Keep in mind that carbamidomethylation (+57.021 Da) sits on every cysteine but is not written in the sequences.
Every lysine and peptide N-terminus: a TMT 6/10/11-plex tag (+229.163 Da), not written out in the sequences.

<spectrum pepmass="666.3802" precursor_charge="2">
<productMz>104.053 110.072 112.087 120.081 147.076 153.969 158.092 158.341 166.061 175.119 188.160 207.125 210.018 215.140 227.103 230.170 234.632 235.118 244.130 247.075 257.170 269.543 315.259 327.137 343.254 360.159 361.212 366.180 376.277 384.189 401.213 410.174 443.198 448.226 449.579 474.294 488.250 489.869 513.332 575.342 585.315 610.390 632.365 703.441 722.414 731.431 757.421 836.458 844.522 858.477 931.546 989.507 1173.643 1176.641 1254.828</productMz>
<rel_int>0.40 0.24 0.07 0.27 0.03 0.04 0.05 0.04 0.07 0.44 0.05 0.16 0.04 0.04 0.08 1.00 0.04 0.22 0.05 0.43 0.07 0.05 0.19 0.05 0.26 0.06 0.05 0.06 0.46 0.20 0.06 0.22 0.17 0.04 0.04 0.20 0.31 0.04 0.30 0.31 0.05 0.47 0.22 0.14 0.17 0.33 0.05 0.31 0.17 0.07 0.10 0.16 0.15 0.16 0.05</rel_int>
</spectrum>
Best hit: LMTGVISPER (99%)
Mods: only the fixed ones
Molecular formula: C55[13C]4H103N14[15N]O17S
Precursor error: -1.7 ppm
Matched intensity: 50%
Cleavages seen: 8 of 9
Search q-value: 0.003
Protein: Maternal embryonic leucine zipper kinase (MELK, Q14680)
Residues: 492-501
Protein's organism: Homo sapiens
Neutral mass: 1330.746 Da
Interpreted peaks:
immonium M	104.053
immonium R-NH3	112.087
y1-NH3+	158.092
y1+	175.119
whole tag	230.170
a1+	315.259
b1+	343.254
y3-NH3+	384.189
y3+	401.213
b2+	474.294
y4+	488.250
b3+	575.342
b4+	632.365
a5+	703.441
b5+	731.431
y7+	757.421
b6+	844.522
y8+	858.477
b7+	931.546
y9+	989.507

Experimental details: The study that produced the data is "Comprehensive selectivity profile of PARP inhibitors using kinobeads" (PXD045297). The sample derives from Homo sapiens. Sample conditions: material: lysate mix of HEK293, K-562, HepG2 cells and placenta; method: kinobeads pull-down, TMT labelled. Protein cleavage by trypsin.